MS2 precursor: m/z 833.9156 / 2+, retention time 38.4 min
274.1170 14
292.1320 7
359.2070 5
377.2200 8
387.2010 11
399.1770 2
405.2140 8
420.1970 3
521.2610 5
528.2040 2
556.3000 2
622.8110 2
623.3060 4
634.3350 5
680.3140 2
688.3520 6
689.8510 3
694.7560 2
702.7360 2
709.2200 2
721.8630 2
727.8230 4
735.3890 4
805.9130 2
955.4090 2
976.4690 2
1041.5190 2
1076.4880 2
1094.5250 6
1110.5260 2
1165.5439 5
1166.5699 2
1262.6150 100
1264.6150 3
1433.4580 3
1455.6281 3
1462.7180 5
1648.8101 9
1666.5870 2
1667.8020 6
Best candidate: GFSLPATEETLTSEGK
Assignment confidence: 0.99
Also possible: none found
Chemical formula: C72H115N17O28 | Calculated mass: 1665.8097 Da | Mass error: +4.1 ppm | Bonds covered: 8 of 15 | Taxon: Flavobacterium johnsoniae | Neutral mass: 1665.817 Da
Fragment ions: 521.2610 (y5), 634.3350 (y6), 735.3890 (y7), 1094.5250 (y10), 1165.5439 (y11), 1262.6150 (y12), 688.3520 (y13++), 1462.7180 (y14), 292.1320 (b3), 405.2140 (b4), 622.8110 (y12-H2O++), 623.3060 (y12-NH3++), 274.1170 (b3-H2O), 387.2010 (b4-H2O), 377.2200 (a4)

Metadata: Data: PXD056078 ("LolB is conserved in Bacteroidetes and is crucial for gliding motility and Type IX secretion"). Derived from Flavobacterium johnsoniae. Peptides were produced with trypsin as the protease. MS used: timsTOF Pro.